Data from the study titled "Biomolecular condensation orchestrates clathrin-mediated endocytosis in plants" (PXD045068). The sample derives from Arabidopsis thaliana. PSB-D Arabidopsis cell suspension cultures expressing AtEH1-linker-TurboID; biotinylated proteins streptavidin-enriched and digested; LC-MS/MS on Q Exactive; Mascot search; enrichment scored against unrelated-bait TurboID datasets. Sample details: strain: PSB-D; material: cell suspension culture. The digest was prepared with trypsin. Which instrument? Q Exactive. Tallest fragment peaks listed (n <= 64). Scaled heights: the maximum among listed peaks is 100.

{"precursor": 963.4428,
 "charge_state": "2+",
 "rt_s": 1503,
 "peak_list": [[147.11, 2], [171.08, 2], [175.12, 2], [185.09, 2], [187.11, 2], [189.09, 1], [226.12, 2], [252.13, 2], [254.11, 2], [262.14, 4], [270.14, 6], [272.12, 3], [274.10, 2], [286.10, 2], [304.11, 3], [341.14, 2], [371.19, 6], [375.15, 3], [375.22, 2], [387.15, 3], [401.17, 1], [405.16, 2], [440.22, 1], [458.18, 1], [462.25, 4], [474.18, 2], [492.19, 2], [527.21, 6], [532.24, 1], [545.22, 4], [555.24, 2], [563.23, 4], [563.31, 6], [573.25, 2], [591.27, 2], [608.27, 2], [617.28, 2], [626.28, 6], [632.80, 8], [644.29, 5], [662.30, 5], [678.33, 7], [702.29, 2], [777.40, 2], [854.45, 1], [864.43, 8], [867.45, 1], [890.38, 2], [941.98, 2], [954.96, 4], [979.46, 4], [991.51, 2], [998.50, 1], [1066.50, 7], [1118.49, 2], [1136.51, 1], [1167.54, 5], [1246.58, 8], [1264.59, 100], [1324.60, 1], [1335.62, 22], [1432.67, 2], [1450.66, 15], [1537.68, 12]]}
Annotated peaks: 1264.59 y12; 1335.62 y13; 1450.66 y14; 1537.68 y15; 632.80 y12++; 864.43 y8; 1246.58 y12-H2O; 1066.50 y10; 678.33 y6; 371.19 b4-H2O; 563.31 y5; 270.14 b3-H2O; 644.29 b7-H2O; 662.30 b7; 1167.54 y11; 462.25 y4; 979.46 y9; 262.14 y2; 375.15 internal-TSDA; 304.11 internal-TSD; 286.10 internal-TSD-H2O; 591.27 b6; 405.16 internal-TTSD; 147.11 y1; 187.11 b2; 375.22 y3; 171.08 internal-ST-H2O; 573.25 b6-H2O; 274.10 internal-SDA; 777.40 y7; 189.09 internal-ST; 401.17 internal-PTSD
Call: VSTTSDAPTSDSVDTSIDK (99%)
Formula: C77H128N20O37; Precursor mass error: -2.0 ppm; Explained intensity: 78%; Cleavages seen: 16 of 18; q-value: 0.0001; Measured neutral mass: 1924.871 Da; Order not shown by the fragments: V1-S2